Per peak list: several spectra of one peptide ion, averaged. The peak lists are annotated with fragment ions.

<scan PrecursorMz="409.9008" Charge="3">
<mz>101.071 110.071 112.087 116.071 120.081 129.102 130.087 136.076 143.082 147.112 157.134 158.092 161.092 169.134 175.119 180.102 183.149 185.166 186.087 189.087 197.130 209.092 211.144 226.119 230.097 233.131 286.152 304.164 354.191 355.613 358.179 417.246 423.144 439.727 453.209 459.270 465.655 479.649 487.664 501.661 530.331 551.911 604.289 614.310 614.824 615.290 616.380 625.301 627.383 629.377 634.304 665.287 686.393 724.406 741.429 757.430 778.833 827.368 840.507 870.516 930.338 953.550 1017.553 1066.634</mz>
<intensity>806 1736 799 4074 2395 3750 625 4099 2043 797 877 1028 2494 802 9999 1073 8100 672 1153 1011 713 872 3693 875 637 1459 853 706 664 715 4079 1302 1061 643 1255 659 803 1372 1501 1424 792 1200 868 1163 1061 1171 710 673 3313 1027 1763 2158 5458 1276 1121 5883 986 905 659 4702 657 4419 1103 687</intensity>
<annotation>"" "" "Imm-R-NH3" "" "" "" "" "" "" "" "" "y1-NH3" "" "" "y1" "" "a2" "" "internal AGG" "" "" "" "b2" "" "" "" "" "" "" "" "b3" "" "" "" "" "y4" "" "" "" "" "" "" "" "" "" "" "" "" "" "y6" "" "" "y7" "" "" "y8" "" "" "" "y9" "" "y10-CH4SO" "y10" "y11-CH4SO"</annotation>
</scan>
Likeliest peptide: PIM[+15.9949]LAGGIGNIR
Assignment confidence: very strong, 99%
Calculated monoisotopic mass: 1226.6805 Da; Source protein: Phosphoribosylformylglycinamidine synthase (purL, P15254); Residues: 410-421; Taxon: Escherichia coli

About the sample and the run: Organism: Escherichia coli. The technique used to fragment the peptides was HCD.